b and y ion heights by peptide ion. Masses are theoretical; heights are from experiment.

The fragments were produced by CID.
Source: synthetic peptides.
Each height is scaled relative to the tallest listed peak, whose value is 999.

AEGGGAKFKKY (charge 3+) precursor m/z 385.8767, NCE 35
182.081 (7) [y1],
201.087 (192) [b2],
219.639 (1) [y3++],
258.108 (7) [b3],
286.145 (1) [b7++],
293.173 (6) [y4++],
310.176 (11) [y2],
315.130 (1) [b4],
357.221 (2) [y5++],
359.680 (31) [b8++],
372.151 (1) [b5],
392.739 (1) [y6++],
421.250 (7) [y7++],
423.727 (2) [b9++],
438.271 (1) [y3],
443.188 (3) [b6],
449.761 (33) [y8++],
478.272 (999) [y9++],
542.793 (111) [y10++],
571.283 (1) [b7],
585.340 (5) [y4],
713.434 (1) [y5],
718.352 (1) [b8],
784.472 (1) [y6],
846.447 (1) [b9]

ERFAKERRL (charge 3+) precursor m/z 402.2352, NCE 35
132.102 (7) [y1],
217.113 (5) [b3++],
222.656 (999) [y3++],
286.151 (71) [b2],
287.177 (63) [y4++],
288.203 (90) [y2],
351.224 (49) [y5++],
381.201 (156) [b6++],
386.743 (114) [y6++],
433.219 (23) [b3],
459.251 (208) [b7++],
460.277 (530) [y7++],
504.257 (78) [b4],
537.302 (122) [b8++],
538.328 (95) [y8++],
573.347 (23) [y4],
632.352 (128) [b5],
701.442 (1) [y5],
761.394 (198) [b6],
772.479 (1) [y6],
917.495 (6) [b7],
919.547 (2) [y7]

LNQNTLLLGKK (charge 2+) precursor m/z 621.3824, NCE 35
228.134 (115) [b2],
275.208 (28) [y2],
332.229 (282) [y3],
336.244 (8) [y6++],
356.193 (55) [b3],
443.790 (24) [y8++],
445.313 (353) [y4],
470.236 (60) [b4],
507.819 (478) [y9++],
548.330 (185) [b10++],
558.397 (272) [y5],
564.840 (999) [y10++],
571.283 (95) [b5],
671.481 (251) [y6],
684.367 (64) [b6],
772.529 (320) [y7],
797.452 (97) [b7],
886.572 (572) [y8],
910.536 (111) [b8],
967.557 (44) [b9],
1014.631 (507) [y9],
1095.652 (81) [b10],
1128.674 (44) [y10]

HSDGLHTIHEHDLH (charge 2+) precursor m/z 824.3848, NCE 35
269.161 (119) [y2],
340.125 (109) [b3],
384.188 (67) [y3],
397.147 (8) [b4],
501.244 (4) [y8++],
510.231 (111) [b5],
521.247 (140) [y4],
564.265 (15) [b10++],
569.773 (6) [y9++],
647.290 (139) [b6],
650.289 (112) [y5],
654.826 (136) [y11++],
690.308 (416) [b12++],
712.339 (142) [y12++],
746.850 (999) [b13++],
755.855 (793) [y13++],
787.348 (436) [y6],
861.421 (232) [b8],
900.432 (115) [y7],
998.480 (185) [b9],
1001.480 (255) [y8],
1127.523 (188) [b10],
1138.539 (173) [y9],
1251.623 (21) [y10],
1264.582 (95) [b11],
1308.644 (386) [y11],
1379.609 (303) [b12],
1423.671 (61) [y12],
1492.693 (270) [b13],
1510.703 (26) [y13]

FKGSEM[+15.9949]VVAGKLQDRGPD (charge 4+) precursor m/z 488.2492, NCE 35
222.614 (1) [y4++],
231.098 (9) [y2],
275.137 (1) [b5++],
276.171 (42) [b2],
280.127 (1) [y5++],
288.119 (4) [y3],
310.166 (1) [y8+++],
329.174 (1) [y9+++],
344.156 (3) [y6++],
348.655 (141) [b6++],
352.853 (31) [y10+++],
384.202 (114) [b11+++],
385.875 (260) [y11+++],
398.189 (256) [b7++],
400.698 (4) [y7++],
418.898 (54) [y12+++],
420.224 (10) [b4],
444.220 (28) [y4],
447.723 (259) [b8++],
464.583 (14) [b13+++],
464.746 (14) [y8++],
467.910 (99) [y13+++],
483.242 (1) [b9++],
493.257 (45) [y9++],
510.924 (3) [y14+++],
511.752 (3) [b10++],
528.775 (999) [y10++],
539.935 (1) [y15+++],
549.267 (43) [b5],
554.959 (8) [b15+++],
559.247 (84) [y5],
575.800 (5) [b11++],
578.309 (612) [y11++],
601.640 (23) [y17+++],
606.317 (9) [b17+++],
627.844 (303) [y12++],
632.342 (9) [b12++],
687.306 (11) [y6],
696.302 (91) [b6],
696.371 (91) [b13++],
701.361 (10) [y13++],
795.371 (158) [b7],
800.390 (24) [y7],
809.399 (1) [y15++],
860.446 (1) [b16++],
894.439 (8) [b8],
1056.543 (1) [y10]

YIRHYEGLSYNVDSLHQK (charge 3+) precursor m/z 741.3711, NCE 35
217.132 (8) [b3++],
263.161 (7) [y4++],
275.171 (77) [y2],
277.155 (29) [b2],
285.661 (14) [b4++],
306.677 (14) [y5++],
364.190 (19) [y6++],
367.193 (32) [b5++],
412.230 (154) [y3],
413.725 (77) [y7++],
431.714 (166) [b6++],
433.256 (117) [b3],
460.225 (339) [b7++],
470.746 (78) [y8++],
516.767 (792) [b8++],
525.314 (72) [y4],
552.278 (210) [y9++],
560.283 (684) [b9++],
570.315 (141) [b4],
595.794 (194) [y10++],
612.346 (459) [y5],
641.814 (208) [b10++],
652.336 (104) [y11++],
680.846 (113) [y12++],
698.836 (745) [b11++],
727.373 (999) [y6],
733.378 (387) [b5],
745.368 (4) [y13++],
805.884 (302) [b13++],
826.442 (539) [y7],
826.899 (539) [y14++],
862.421 (212) [b6],
905.942 (271) [b15++],
919.442 (152) [b7],
940.485 (739) [y8],
1030.021 (62) [y17++],
1032.526 (375) [b8],
1038.500 (313) [b17++],
1103.548 (295) [y9],
1119.558 (111) [b9],
1190.580 (309) [y10],
1282.621 (80) [b10],
1303.664 (55) [y11],
1360.686 (58) [y12],
1396.664 (17) [b11],
1489.728 (7) [y13],
1810.876 (9) [b15]

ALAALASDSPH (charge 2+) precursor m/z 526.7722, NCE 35
156.077 (24) [y1],
185.128 (92) [b2],
253.130 (75) [y2],
256.166 (178) [b3],
271.614 (1) [y5++],
307.132 (1) [y6++],
327.203 (316) [b4],
340.162 (145) [y3],
363.674 (18) [y7++],
399.193 (20) [y8++],
440.287 (601) [b5],
455.188 (270) [y4],
491.254 (16) [y10++],
511.324 (498) [b6],
542.221 (685) [y5],
598.356 (210) [b7],
613.258 (999) [y6],
713.383 (179) [b8],
726.342 (416) [y7],
797.379 (210) [y8],
800.415 (82) [b9],
868.416 (304) [y9],
897.468 (9) [b10],
981.500 (1) [y10]

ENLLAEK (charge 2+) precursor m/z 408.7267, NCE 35
147.113 (41) [y1],
244.093 (13) [b2],
276.155 (282) [y2],
287.184 (9) [y5++],
344.205 (3) [y6++],
347.193 (999) [y3],
357.177 (12) [b3],
460.277 (331) [y4],
470.261 (8) [b4],
541.298 (4) [b5],
573.361 (78) [y5],
670.341 (5) [b6],
687.404 (3) [y6]

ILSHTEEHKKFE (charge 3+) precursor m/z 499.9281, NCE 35
148.060 (3) [y1],
212.116 (1) [y3++],
226.137 (1) [b4++],
227.175 (55) [b2],
276.163 (2) [y4++],
295.129 (16) [y2],
314.207 (7) [b3],
341.182 (1) [b6++],
344.692 (81) [y5++],
409.214 (24) [y6++],
423.224 (17) [y3],
451.266 (9) [b4],
473.735 (4) [y7++],
524.259 (37) [y8++],
538.280 (6) [b9++],
551.319 (18) [y4],
552.314 (7) [b5],
592.788 (69) [y9++],
602.328 (13) [b10++],
636.304 (999) [y10++],
675.862 (19) [b11++],
681.357 (19) [b6],
688.378 (9) [y5],
692.846 (221) [y11++],
810.399 (18) [b7],
817.420 (2) [y6],
946.463 (4) [y7],
947.458 (2) [b8],
1047.510 (7) [y8],
1075.553 (1) [b9]

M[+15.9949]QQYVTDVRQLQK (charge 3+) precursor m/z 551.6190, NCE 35
275.171 (9) [y2],
276.101 (93) [b2],
336.711 (9) [y5++],
386.245 (999) [y6++],
388.255 (13) [y3],
404.160 (73) [b3],
443.759 (43) [y7++],
494.283 (264) [y8++],
516.314 (20) [y4],
543.817 (145) [y9++],
567.223 (43) [b4],
625.349 (529) [y10++],
633.301 (21) [b10++],
666.292 (59) [b5],
672.415 (21) [y5],
689.378 (895) [y11++],
689.843 (895) [b11++],
753.407 (122) [y12++],
753.872 (122) [b12++],
767.339 (8) [b6],
771.484 (15) [y6],
882.366 (142) [b7],
886.510 (4) [y7],
981.435 (3) [b8],
987.558 (7) [y8],
1086.627 (3) [y9],
1137.536 (2) [b9],
1249.690 (2) [y10],
1378.678 (1) [b11]